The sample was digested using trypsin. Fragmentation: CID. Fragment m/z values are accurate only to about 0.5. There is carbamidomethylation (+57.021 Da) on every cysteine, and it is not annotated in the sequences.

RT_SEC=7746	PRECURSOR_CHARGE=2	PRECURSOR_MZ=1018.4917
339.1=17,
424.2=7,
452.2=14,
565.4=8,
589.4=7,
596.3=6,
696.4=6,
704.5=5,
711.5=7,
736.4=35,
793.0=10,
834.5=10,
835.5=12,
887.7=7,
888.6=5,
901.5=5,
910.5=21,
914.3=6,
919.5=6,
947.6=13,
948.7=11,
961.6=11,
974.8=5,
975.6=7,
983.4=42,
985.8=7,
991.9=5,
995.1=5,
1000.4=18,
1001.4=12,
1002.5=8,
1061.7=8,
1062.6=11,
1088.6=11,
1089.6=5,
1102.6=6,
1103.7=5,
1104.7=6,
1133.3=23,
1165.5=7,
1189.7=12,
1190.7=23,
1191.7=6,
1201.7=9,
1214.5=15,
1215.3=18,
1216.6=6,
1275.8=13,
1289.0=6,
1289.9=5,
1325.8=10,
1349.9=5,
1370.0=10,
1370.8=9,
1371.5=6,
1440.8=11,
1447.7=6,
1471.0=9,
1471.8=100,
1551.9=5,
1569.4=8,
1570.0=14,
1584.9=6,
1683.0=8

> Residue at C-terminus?
K (lysine).

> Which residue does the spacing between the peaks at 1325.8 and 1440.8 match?
The gap equals 115.0 and corresponds to aspartate (D), which has a residue mass of 115.0.

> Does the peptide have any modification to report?
Yes (a heavy SILAC label on K17).

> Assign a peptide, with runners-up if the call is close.
* SEHIEDTYLLMDSFISK(+8.01) | 99%

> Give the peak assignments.
589.4: y5+, 596.3: b5+, 704.5: y6+, 711.5: b6+, 835.5: y7+, 910.5: y15++, 1061.7: y9+, 1088.6: b9+, 1089.6: b9+ M+1, 1201.7: b10+, 1325.8: y11+, 1440.8: y12+, 1447.7: b12+, 1551.9: y13-H2O+, 1570.0: y13+, 1683.0: y14+

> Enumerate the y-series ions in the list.
y5, y6, y7, y9, y11, y12, y13, y14 and y15.